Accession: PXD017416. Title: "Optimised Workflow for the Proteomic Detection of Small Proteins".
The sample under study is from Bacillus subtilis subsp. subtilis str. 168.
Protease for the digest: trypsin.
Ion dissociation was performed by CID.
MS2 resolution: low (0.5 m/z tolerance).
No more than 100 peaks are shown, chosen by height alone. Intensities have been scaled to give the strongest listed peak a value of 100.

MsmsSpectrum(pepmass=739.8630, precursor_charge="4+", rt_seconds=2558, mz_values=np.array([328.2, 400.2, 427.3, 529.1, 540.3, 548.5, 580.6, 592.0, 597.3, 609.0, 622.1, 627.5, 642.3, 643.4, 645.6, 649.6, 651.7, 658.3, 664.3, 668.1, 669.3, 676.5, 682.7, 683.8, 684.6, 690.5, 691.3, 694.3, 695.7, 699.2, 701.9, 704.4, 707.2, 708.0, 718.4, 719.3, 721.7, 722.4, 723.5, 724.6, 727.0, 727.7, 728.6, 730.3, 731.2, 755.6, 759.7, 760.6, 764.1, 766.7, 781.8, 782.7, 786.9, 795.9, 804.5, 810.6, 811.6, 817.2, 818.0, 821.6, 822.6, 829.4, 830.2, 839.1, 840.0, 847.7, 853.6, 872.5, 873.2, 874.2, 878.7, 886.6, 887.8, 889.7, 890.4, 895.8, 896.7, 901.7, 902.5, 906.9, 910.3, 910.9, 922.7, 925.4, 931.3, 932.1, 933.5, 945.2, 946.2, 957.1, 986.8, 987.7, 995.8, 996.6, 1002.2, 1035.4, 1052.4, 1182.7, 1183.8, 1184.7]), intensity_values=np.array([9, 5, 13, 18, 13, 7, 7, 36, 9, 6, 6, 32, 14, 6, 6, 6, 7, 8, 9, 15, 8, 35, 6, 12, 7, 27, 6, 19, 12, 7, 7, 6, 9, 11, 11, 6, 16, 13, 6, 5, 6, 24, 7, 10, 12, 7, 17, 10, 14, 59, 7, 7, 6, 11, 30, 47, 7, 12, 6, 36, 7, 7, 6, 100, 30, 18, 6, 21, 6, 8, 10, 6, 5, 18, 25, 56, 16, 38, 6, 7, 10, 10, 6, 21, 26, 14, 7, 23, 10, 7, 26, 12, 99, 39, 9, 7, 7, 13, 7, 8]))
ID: EC[Carbamidomethyl]QELVERTGIDC[Carbamidomethyl]LAPALGSVH[Carbamidomethyl]GPYK
Match probability: 65%
Interpreted peaks: 766.7 -> y21+++ | 901.7 -> y8 | 592.0 -> y11++ | 821.6 -> y15++ | 627.5 -> y12++ | 804.5 -> y22+++ | 529.1 -> b4-H2O | 642.3 -> b5-H2O | 764.1 -> y14++ | 1182.7 -> y11 | 683.8 -> y13++ | 795.9 -> b13++ | 957.1 -> y18++ | 1183.8 -> y11 iso1 | 902.5 -> y8 iso1 | 643.4 -> b5-H2O iso1 | 400.2 -> b3-H2O